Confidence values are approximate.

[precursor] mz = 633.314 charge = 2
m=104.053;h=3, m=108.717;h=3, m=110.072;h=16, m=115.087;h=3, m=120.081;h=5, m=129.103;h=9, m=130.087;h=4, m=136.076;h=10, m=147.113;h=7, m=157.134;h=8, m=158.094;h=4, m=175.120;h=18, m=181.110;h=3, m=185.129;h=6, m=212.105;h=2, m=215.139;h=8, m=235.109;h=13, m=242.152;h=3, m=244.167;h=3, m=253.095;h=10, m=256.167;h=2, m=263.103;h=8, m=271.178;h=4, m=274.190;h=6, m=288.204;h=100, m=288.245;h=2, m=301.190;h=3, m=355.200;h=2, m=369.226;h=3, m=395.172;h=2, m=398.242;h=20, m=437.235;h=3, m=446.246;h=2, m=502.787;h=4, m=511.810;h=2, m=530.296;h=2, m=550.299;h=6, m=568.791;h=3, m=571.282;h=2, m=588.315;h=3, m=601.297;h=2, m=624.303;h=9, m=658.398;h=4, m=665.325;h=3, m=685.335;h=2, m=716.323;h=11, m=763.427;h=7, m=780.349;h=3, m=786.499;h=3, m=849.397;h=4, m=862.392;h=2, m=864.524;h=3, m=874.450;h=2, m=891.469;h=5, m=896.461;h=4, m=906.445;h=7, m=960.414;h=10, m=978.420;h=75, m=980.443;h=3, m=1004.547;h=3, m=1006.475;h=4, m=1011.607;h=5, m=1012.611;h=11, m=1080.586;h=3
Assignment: ELSRDDFDIR
Match confidence: 99%
Calculated mass: 1264.6048 Da
Share of listed intensity explained: 56%
Cleavages seen: 6 of 9
Organism: Saccharomyces cerevisiae
Precursor neutral mass: 1264.613 Da
Residues the ladder does not order: L2-R4, F7-D8
Ions assigned: 288.204: y2+, 978.420: b8+, 175.120: y1+, 235.109: DF-CO internal, 716.323: b6+, 960.414: b8-H2O+, 624.303: precursor-H2O++, 263.103: DF internal, 215.139: a2+, 550.299: y4+, 120.081: imm F, 271.178: y2-NH3+, 158.094: y1-NH3+, 665.325: y5+, 568.791: y9++, 780.349: y6+, 601.297: b5+

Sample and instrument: The sample material stems from Saccharomyces cerevisiae. Sample details: material: mitochondria; genotype: fmp40 deletion; method: Orbitrap Exploris 480, DDA positive mode. The proteins were cleaved with trypsin. Fragmentation used: HCD.